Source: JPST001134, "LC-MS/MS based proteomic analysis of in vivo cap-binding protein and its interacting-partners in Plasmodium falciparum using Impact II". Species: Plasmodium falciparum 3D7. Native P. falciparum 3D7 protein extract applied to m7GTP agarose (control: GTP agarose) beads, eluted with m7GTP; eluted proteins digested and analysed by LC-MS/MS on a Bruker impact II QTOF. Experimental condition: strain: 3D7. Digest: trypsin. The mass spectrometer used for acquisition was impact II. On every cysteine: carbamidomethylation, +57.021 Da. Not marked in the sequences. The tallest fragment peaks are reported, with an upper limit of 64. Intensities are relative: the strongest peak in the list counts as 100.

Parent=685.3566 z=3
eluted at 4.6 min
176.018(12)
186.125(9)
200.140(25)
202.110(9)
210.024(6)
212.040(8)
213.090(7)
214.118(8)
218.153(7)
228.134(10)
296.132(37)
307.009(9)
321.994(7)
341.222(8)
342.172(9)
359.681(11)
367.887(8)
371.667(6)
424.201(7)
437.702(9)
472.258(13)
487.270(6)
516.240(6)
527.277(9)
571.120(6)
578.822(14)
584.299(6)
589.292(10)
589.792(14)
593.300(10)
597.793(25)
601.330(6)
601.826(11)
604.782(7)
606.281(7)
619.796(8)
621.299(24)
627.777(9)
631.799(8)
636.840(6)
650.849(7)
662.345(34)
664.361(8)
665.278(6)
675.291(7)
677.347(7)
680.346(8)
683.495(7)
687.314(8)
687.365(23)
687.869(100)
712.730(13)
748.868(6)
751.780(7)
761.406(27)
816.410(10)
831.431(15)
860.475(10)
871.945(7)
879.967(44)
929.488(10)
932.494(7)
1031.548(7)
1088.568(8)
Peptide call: no reliable match
Precursor neutral mass: 2053.048 Da